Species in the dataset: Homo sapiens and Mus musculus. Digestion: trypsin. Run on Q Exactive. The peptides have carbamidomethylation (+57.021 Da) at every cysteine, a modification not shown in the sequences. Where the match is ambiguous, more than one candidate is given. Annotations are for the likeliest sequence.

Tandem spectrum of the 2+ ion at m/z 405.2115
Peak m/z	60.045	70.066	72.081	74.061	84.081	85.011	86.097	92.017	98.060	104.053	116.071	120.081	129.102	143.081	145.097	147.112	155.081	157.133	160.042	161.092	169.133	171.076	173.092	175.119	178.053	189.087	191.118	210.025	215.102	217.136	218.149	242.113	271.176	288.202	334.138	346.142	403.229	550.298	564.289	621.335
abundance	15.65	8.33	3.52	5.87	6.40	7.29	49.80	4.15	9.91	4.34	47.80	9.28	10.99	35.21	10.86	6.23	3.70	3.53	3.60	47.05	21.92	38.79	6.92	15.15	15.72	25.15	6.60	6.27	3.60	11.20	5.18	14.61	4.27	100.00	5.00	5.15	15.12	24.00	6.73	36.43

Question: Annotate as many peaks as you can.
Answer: 288.202 -> y2+ | 86.097 -> imm(L/I) | 161.092 -> a2+ | 171.076 -> b2-H2O+ | 621.335 -> y5+ | 189.087 -> b2+ | 550.298 -> y4+ | 60.045 -> a1+ | 175.119 -> y1+ | 403.229 -> y3+ | 242.113 -> b3-H2O+ | 145.097 -> int. TA-CO | 120.081 -> imm(F) | 173.092 -> int. TA | 74.061 -> imm(T) | 334.138 -> int. AFD | 271.176 -> y2-NH3+ | 155.081 -> int. TA-H2O

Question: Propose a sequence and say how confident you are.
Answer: STAFDIR, 0.99

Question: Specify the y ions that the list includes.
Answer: y1, y2, y3, y4 and y5.